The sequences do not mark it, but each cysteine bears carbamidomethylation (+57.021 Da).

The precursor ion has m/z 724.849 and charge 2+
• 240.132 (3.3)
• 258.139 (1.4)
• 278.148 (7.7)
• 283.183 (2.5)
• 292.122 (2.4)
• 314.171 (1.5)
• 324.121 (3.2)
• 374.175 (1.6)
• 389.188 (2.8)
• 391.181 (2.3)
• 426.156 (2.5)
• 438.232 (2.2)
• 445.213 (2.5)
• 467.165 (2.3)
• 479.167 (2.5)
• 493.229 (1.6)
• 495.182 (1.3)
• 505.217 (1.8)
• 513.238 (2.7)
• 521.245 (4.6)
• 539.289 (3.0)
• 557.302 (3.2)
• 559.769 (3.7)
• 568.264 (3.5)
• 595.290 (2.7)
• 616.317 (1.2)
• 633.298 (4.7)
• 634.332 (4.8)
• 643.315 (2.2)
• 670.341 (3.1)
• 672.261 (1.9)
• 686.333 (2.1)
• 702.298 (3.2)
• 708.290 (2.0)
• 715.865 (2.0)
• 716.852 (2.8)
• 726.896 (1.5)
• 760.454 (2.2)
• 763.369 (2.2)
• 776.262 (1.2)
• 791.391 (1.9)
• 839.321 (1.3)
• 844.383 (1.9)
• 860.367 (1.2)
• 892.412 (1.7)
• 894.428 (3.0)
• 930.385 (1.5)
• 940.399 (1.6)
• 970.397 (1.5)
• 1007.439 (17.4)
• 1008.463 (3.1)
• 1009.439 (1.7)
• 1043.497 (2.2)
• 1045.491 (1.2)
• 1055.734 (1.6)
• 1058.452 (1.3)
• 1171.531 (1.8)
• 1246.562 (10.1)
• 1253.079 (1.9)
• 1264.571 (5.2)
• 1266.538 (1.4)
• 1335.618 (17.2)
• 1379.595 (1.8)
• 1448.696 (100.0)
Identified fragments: 278.148: y2 +MK, 521.245: y4 +DQ, 634.332: y5 +I, 763.369: y6 +E, 892.412: y7 +E, 1007.439: y8 +D, 568.264: y9^2 +K, 1264.571: y10 +E, 1335.618: y11 +A, 314.171: b3 +IAE, 557.302: b5 +KD, 686.333: b6 +E, 1043.497: b9 +EID, 1171.531: b10 +Q, 389.188: y3-NH3, 616.317: y5-H2O, 1246.562: y10-H2O, 539.289: b5-H2O, 513.238: b9-H2O^2, 1448.696: p
Suggested sequence: IAEKDEEIDQMK
Match probability: 99%
Modified residues: none | Calculated monoisotopic mass: 1447.6865 Da | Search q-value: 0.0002 | Species: Homo sapiens

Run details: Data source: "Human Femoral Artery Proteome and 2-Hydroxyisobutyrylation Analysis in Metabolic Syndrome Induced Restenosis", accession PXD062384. Species: Homo sapiens. The enzyme used for digestion was trypsin. Acquired on timsTOF Pro. Where isotope peaks gave a fragment's charge, it was converted to its singly charged m/z.